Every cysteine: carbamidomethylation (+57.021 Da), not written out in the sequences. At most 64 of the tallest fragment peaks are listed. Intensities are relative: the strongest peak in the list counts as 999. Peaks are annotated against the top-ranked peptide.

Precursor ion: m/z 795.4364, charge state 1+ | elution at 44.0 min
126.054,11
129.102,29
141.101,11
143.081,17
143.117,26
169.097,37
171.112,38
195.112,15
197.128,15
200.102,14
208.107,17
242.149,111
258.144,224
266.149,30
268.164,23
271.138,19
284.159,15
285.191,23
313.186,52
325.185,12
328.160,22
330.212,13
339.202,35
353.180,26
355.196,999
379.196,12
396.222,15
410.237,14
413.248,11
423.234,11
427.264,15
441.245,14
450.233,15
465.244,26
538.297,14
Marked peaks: 258.144 [y3 +PAA] | 355.196 [y4 +P] | 171.112 [b2 +GL] | 242.149 [b3 +A] | 313.186 [b4 +A] | 441.245 [b5 +Q] | 538.297 [b6 +P] | 143.081 [y2-H2O] | 423.234 [b5-H2O] | 143.117 [a2] | 285.191 [a4] | 413.248 [a5] | 141.101 [PA-CO internal] | 169.097 [PA internal] | 195.112 [PP internal] | 200.102 [AQ internal] | 266.149 [PPA internal] | 271.138 [AAQ internal]
Potential peptides:
1. GLAAQPPAA (prob. 0.85)
2. LGAAQPAPA (prob. 0.15)
Different peptides fit this precursor.
Mods: none; Calculated mass: 794.4287 Da; Mass error: +0.6 ppm; Explained intensity: 84%; Bonds covered: 5 of 8; Protein match: SAYSvFN domain-containing protein 1 (SAYSD1, Q9NPB0); Position in protein: 16-24; Order not shown by the fragments: G1-L2, P7-A9

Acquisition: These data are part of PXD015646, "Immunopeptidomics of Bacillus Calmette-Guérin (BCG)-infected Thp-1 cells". Recorded for this sample: organism: Homo sapiens infected with Mycobacterium bovis BCG; strain: THP-1; material: macrophage-like cells (PMA-differentiated); treatment: infection with BCG-GFP; extract: HLA class I-bound peptides (W6/32 immunoprecipitation); fraction: pooled odd HPLC fractions. Proteolytic digestion was not part of the sample preparation. Instrument: Orbitrap Fusion Lumos.